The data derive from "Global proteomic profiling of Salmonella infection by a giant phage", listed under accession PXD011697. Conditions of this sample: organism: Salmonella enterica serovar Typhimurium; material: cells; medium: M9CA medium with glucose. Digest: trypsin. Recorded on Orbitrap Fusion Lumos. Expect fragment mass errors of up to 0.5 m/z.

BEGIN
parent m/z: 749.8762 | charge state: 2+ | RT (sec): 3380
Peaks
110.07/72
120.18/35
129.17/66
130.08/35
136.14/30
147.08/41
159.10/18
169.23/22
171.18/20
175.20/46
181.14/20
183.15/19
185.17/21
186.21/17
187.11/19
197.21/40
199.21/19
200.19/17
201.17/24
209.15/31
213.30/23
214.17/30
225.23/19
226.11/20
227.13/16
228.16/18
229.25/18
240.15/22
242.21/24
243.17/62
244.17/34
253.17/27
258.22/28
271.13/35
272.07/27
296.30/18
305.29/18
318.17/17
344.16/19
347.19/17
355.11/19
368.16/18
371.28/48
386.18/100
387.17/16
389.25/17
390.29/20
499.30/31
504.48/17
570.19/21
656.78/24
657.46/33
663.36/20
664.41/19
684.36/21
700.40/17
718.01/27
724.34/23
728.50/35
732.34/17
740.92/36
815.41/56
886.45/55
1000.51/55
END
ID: (ac)-DLDLNASASAQPVR
Confidence: tentative
Neutral mass: 1497.738 Da
Identified fragments: b_3 386.18; a_2 243.17; y_8 815.41; y_10 1000.51; y_9 886.45; y_3 371.28; y_1 175.20; prec-H2O²⁺ 740.92; b_2 271.13; y_7 728.50; y_6 657.46; y_4 or b_4 499.30; b_2-H2O 253.17; b_6 684.36; b_3-H2O 368.16; b_3 isotope 387.17